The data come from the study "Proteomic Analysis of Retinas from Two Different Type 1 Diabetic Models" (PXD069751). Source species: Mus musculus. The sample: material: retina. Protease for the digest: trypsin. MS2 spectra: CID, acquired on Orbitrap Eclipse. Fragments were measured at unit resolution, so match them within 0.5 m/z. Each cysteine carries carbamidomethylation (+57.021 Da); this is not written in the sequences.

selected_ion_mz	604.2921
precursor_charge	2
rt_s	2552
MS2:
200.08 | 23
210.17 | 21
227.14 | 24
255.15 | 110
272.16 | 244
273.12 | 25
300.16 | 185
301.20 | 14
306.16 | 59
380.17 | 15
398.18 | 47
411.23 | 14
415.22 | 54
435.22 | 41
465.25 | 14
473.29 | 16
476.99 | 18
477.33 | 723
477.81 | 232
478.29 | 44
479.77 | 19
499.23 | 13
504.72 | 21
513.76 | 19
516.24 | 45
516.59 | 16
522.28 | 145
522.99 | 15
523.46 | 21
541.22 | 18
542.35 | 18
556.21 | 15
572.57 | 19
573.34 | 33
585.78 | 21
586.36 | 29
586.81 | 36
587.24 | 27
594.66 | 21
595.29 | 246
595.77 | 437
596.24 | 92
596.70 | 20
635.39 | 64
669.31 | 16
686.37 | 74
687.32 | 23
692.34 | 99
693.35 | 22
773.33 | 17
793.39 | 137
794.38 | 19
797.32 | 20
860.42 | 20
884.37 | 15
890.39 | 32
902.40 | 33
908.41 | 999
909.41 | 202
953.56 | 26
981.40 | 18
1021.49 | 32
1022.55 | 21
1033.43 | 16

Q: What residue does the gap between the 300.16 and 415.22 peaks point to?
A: The peaks are 115.06 apart, matching aspartate (D) with residue mass 115.03.

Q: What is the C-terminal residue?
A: Arginine, R.

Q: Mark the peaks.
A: y8 = 908.41 | precursor-H2O²⁺ = 595.77 | a2 = 272.16 | y8 13C = 909.41 | b2 = 300.16 | y4 = 522.28 | y7 = 793.39 | y6 = 692.34 | b6 = 686.37 | y5 = 635.39 | y2 = 306.16 | b3 = 415.22 | b3-NH3 = 398.18 | b4 = 516.24 | y3 = 435.22 | b5 = 573.34 | b8 = 902.40 | y9 = 1021.49 | y8-H2O = 890.39 | b6 13C = 687.32 | y6 13C = 693.35 | y9 13C = 1022.55 | y7 13C = 794.38 | b9 = 1033.43

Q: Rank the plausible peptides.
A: WIDTGLSEMR
Confidence in the match: 0.99

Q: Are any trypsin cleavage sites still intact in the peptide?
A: Zero missed sites.

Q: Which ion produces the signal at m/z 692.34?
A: That's y6 at m/z 692.34, in other words the last 6 residues (GLSEMR), charge 1+.

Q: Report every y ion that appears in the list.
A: y2, y3, y4, y5, y6, y7, y8 and y9.